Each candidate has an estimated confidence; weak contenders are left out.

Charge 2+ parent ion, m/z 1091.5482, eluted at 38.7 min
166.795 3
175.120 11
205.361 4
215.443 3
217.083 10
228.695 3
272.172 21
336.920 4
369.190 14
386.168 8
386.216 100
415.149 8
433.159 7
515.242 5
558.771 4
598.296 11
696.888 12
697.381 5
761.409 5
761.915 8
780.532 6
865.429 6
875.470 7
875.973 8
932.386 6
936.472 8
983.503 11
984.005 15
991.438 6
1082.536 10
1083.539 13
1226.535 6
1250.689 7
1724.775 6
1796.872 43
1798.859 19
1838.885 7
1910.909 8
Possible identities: {"SESEVEEAAAIIAQRPDNPR": "fairly high"}
Chemical formula: C90H148N28O35
Mass error: +7.2 ppm
Backbone bonds with an ion: 9 of 19
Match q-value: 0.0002
Protein: Drebrin (DBN1, Q16643)
Observed mass: 2181.082 Da
Stretches of unproven order: S1-E2, S3-E4, V5-E6, A10-R15, P16-D17
Fragment assignments: y1 at 175.120 | b2 at 217.083 | y2 at 272.172 | y3-NH3 at 369.190 | y3 at 386.216 | b4-H2O at 415.149 | b4 at 433.159 | y5 at 598.296 | y13++ at 696.888 | y14++ at 761.409 | y14++ isotope at 761.915 | y7-NH3 at 865.429 | y16++ at 875.470 | y16++ isotope at 875.973 | b9 at 932.386 | y8-NH3 at 936.472 | y18++ at 983.503 | y18++ isotope at 984.005 | p-H2O++ at 1082.536 | y11 at 1250.689 | b17 at 1796.872 | b18 at 1910.909

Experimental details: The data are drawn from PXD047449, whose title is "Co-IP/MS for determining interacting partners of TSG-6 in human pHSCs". The analysed material came from Homo sapiens. Serum-starved human primary hepatic stellate cells treated with 20 ng/ml His-tagged recombinant TSG-6 or PBS; lysates immunoprecipitated with anti-His, protein A/G beads, SDS-PAGE; nanoLC C18 reversed-phase, Orbitrap Exploris 240 data-dependent MS/MS. Recorded for this sample: material: primary hepatic stellate cells; treatment: vehicle (PBS); time: 2 h; extract: anti-His tag co-immunoprecipitation. Digested with trypsin. The spectra were recorded with HCD fragmentation.